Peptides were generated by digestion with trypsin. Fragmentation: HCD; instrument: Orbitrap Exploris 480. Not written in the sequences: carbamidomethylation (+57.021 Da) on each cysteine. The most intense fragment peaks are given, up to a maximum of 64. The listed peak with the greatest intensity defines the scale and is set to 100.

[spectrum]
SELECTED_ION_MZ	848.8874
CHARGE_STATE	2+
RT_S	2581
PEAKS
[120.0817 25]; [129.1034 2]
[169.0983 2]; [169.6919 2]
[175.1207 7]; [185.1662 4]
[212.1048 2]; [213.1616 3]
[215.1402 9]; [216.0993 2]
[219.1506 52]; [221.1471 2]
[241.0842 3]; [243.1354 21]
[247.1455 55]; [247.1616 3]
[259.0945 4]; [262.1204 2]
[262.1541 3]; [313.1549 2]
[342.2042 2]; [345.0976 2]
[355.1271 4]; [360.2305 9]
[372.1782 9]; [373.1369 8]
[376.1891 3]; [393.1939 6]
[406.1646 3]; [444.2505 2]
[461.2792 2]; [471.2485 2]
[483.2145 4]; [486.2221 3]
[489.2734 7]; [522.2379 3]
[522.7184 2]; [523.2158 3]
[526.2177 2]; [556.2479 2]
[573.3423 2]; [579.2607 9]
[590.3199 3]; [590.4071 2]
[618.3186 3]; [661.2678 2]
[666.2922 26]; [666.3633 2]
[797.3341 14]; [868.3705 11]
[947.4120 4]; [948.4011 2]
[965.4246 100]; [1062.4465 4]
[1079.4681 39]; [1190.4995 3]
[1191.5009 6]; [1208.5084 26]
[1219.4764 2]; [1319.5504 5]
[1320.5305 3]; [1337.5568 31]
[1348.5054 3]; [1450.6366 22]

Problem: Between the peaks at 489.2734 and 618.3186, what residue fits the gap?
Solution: The residue mass of glutamate (E) is 129.0426, which matches the gap of 129.0452.

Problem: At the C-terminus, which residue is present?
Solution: R (arginine).

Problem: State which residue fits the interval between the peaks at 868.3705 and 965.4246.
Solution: The observed gap, 97.0541, agrees with the residue mass of proline (P), 97.0528.

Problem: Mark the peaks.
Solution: y1 175.1207, y2 262.1541, y3 393.1939, y4 522.2379, y5 579.2607, y6 666.2922, y7 797.3341, y8 868.3705, y9 965.4246, y9^2 483.2145, y10 1079.4681, y11 1208.5084, y12 1337.5568, y13 1450.6366, b2 247.1455, b3 360.2305, b4 489.2734, b5 618.3186, y9-H2O 947.4120, y9-NH3 948.4011, y10-NH3 1062.4465, y11-H2O 1190.4995, y12-H2O 1319.5504, y12-NH3 1320.5305, a2 219.1506, a4 461.2792, a5 590.3199, internal PA 169.0983, internal VI-CO 185.1662, internal NP 212.1048, internal VI 213.1616, internal IE-CO 215.1402, internal EE-H2O 241.0842, internal IE 243.1354, internal EE 259.0945, internal VIE 342.2042, internal EEN-H2O 355.1271, internal IEE 372.1782, internal EEN 373.1369, internal VIEE 471.2485, internal IEEN 486.2221, imm(F) 120.0817

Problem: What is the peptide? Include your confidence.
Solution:
* FVIEENPAMSGEMSR (confidence 99%)

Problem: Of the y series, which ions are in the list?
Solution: y1, y2, y3, y4, y5, y6, y7, y8, y9, y10, y11, y12 and y13.